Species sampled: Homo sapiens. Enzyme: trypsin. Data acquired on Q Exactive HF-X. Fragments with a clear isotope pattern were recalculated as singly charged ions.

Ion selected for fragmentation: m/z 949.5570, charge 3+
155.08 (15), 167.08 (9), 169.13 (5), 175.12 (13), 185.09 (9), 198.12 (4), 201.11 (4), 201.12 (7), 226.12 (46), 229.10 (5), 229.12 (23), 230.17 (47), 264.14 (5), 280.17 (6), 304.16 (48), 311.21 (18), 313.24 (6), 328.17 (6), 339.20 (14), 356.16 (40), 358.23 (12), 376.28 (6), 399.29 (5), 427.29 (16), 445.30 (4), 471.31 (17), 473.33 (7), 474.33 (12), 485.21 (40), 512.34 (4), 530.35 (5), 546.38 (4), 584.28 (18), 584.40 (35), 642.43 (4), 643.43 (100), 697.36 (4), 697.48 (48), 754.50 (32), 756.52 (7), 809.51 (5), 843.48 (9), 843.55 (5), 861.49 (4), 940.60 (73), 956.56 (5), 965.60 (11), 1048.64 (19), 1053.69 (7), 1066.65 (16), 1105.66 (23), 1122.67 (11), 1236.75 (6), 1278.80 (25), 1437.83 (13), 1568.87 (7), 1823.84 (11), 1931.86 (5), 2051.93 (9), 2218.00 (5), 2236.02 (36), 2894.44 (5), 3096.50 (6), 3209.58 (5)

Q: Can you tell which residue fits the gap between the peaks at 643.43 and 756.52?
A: The distance between the peaks is 113.09, which fits the residue mass of leucine or isoleucine (L/I), 113.08.

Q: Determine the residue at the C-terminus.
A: L/I, leucine or isoleucine.

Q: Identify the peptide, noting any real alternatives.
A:
  [+229.1629]-QILLGPNTGLSGGMPGALPSLPGK[+229.1629]I	confident

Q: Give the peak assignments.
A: 546.38 is y3, 643.43 is y4, 756.52 is y5, 843.55 is y6, 940.60 is y7, 1053.69 is y8, 1278.80 is y11, 358.23 is b1, 471.31 is b2, 584.40 is b3, 697.48 is b4, 754.50 is b5, 965.60 is b7, 1066.65 is b8, 1236.75 is b10, 1437.83 is b13, 1568.87 is b14, 1048.64 is b8-H2O, 1105.66 is b9-H2O, 155.08 is int(GP), 167.08 is int(PS-H2O), 185.09 is int(PS), 201.11 is int(MP-CO), 201.12 is int(LS), 226.12 is int(PGA), 229.10 is int(MP), 339.20 is int(PGAL), 512.34 is int(PGK[+229.1629]), 809.51 is int(PSLPGK[+229.1629]), 230.17 is cleaved tag

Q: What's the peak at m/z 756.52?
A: m/z 756.52 is identified as y5, representing the last 5 residues (LPGKI), charge 1+.

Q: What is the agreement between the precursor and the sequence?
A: Calculation gives m/z 949.5574, hence an error of -0.5 ppm.

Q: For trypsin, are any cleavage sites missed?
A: Uncut after K24; total 1.